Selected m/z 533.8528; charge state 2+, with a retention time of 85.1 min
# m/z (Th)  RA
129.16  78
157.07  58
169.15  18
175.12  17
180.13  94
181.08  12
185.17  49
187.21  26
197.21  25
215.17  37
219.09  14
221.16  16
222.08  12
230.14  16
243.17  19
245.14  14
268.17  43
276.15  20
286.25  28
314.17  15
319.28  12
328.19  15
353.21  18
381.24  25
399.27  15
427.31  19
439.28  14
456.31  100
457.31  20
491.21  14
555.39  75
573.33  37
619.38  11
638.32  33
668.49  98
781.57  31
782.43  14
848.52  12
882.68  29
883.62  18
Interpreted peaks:
  157.07 a2 or y1-H2O
  175.12 y1
  185.17 b2
  268.17 b3-H2O
  286.25 b3
  381.24 b4-H2O
  399.27 b4
  439.28 y4-NH3
  456.31 y4
  457.31 y4 13C
  555.39 y5
  668.49 y6
  781.57 y7
  782.43 y7 13C
  882.68 y8
  883.62 y8 13C
Match: ALTLLVPALR
Certainty: almost certain, 99%
Modifications: none | Chemical formula: C50H91N13O12 | Precursor error: +0.0 ppm | Matched intensity: 52% | Bond coverage: 6 of 9 | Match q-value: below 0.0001 | Source protein: dITP/XTP pyrophosphatase (MSMEI_4773, I7GD46) | Residues: 187-196 | Species: Mycolicibacterium smegmatis | Residues the ladder does not order: A1-L2, P7-L9

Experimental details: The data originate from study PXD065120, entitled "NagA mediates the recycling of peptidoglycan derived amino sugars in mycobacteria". The material is from Mycolicibacterium smegmatis. Sample conditions: material: whole cells; medium: Middlebrook 7H9; time: mid-exponential phase (OD600 0.8); genotype: wild type. Proteins were proteolysed with trypsin. Mass spectrometer used: Orbitrap Fusion. Expect fragment mass errors of up to 0.5 m/z.